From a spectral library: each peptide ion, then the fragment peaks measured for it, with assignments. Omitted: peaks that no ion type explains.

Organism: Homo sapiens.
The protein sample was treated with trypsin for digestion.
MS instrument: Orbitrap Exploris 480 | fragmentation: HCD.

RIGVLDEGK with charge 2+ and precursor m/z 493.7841
112.086 : 4 = R-NH3 immonium
129.102 : 76 = y1-H2O
130.086 : 35 = y1-NH3
147.112 : 45 = y1
186.123 : 15 = y2-H2O
187.107 : 7 = y2-NH3
204.134 : 58 = y2
217.080 : 5 = internal-DE-CO
229.117 : 4 = internal-LD
245.075 : 5 = internal-DE
315.166 : 34 = y3-H2O
333.176 : 22 = y3
398.286 : 6 = a4
426.281 : 15 = b4
448.203 : 5 = y4
484.781 : 7 = prec-H2O 2+
485.274 : 9 = prec-NH3 2+
561.288 : 3 = y5
637.366 : 13 = b6-NH3
654.392 : 100 = b6
717.376 : 4 = y7
755.438 : 22 = a7
783.433 : 34 = b7
812.460 : 11 = a8
840.455 : 24 = b8
Assignment confidence: 99%

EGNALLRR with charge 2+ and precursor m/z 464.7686
112.087 : 26 = R-NH3 immonium
157.108 : 4 = y1-H2O
158.092 : 9 = y1-NH3
159.076 : 7 = a2
169.060 : 22 = b2-H2O
172.071 : 9 = internal-GN
175.118 : 100 = y1
186.086 : 6 = internal-NA
187.071 : 12 = b2
243.107 : 6 = internal-GNA
279.197 : 6 = y4 2+
283.103 : 54 = b3-H2O
301.113 : 22 = b3
314.193 : 24 = y2-NH3
314.715 : 13 = y5 2+
331.219 : 5 = y2
354.140 : 34 = b4-H2O
363.223 : 12 = y6-NH3 2+
371.736 : 15 = y6 2+
372.150 : 12 = b4
400.247 : 92 = y7 2+
427.276 : 75 = y3-NH3
444.304 : 9 = y3
455.763 : 97 = prec-H2O 2+
467.224 : 7 = b5-H2O
468.210 : 5 = b5-NH3
540.360 : 49 = y4-NH3
557.386 : 11 = y4
611.397 : 29 = y5-NH3
628.424 : 7 = y5
725.439 : 11 = y6-NH3
754.419 : 25 = b7
782.460 : 15 = y7-NH3
Assignment confidence: 99%